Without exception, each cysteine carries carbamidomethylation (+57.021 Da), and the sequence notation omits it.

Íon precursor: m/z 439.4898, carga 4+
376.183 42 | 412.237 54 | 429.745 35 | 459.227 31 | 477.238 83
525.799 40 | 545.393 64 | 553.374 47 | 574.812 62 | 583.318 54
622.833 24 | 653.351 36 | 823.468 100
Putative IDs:
  LFDTIDNLDYAAKKK: 0.90
Chemical formula: C80H127N19O25; Theoretical neutral mass: 1753.9251 Da; Explained intensity: 69%; Cleavages seen: 5 of 14; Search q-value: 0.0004; Neutral mass: 1753.930 Da
Matched peaks:
376.183 42 "b3" | 412.237 54 "y7^2+" | 429.745 35 "?" | 459.227 31 "b4-H2O" | 477.238 83 "b4"
525.799 40 "y9^2+" | 545.393 64 "?" | 553.374 47 "?" | 574.812 62 "y10-NH3^2+" | 583.318 54 "y10^2+"
622.833 24 "?" | 653.351 36 "?" | 823.468 100 "y7"

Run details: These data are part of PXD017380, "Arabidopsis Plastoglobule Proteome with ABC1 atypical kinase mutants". The sample derives from Arabidopsis thaliana. Conditions of this sample: strain: Col-0; time: 2.5 weeks growth; medium: soil, 16 hour photoperiod. The digesting enzyme was trypsin. Instrument | Q Exactive.